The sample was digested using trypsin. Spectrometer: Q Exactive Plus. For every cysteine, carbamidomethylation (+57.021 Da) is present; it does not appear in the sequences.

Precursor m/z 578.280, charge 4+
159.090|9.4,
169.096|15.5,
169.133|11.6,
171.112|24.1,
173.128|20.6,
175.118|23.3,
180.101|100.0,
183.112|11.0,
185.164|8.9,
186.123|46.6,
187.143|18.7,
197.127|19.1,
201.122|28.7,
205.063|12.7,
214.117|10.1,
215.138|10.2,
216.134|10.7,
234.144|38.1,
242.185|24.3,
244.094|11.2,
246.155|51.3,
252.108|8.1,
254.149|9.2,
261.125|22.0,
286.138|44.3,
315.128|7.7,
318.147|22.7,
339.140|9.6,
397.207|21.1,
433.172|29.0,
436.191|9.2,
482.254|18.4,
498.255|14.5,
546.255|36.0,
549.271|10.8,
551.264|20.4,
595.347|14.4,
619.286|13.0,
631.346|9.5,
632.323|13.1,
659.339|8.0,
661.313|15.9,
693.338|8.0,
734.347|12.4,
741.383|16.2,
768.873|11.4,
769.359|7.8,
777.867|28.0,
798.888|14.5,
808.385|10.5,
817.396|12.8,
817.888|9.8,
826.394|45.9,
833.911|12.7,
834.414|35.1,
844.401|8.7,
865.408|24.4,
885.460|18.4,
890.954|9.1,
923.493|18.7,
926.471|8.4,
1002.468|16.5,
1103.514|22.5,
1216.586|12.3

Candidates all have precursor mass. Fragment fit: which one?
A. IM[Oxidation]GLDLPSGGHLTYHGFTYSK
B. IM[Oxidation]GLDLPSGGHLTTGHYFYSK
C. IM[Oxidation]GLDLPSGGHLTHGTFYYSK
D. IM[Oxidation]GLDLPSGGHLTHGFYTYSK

D, that is, IM[Oxidation]GLDLPSGGHLTHGFYTYSK.

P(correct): 0.90
Peak identities:
m/z 234.144: y2
m/z 397.207: y3
m/z 498.255: y4
m/z 661.313: y5
m/z 808.385: y6
m/z 865.408: y7
m/z 1002.468: y8
m/z 1103.514: y9
m/z 1216.586: y10
m/z 734.347: y13++
m/z 777.867: y14++
m/z 826.394: y15++
m/z 551.264: y15+++
m/z 261.125: b2
m/z 318.147: b3
m/z 546.255: b5
m/z 659.339: b6
m/z 216.134: y2-H2O
m/z 769.359: y14-NH3++
m/z 817.396: y15-H2O++
m/z 817.888: y15-NH3++
m/z 197.127: b2-CH4SO
m/z 254.149: b3-CH4SO
m/z 631.346: a6
m/z 252.108: internal-GGH
m/z 286.138: internal-GLD
m/z 339.140: internal-SGGH
m/z 433.172: internal-M[Oxidation]GLD
m/z 436.191: internal-PSGGH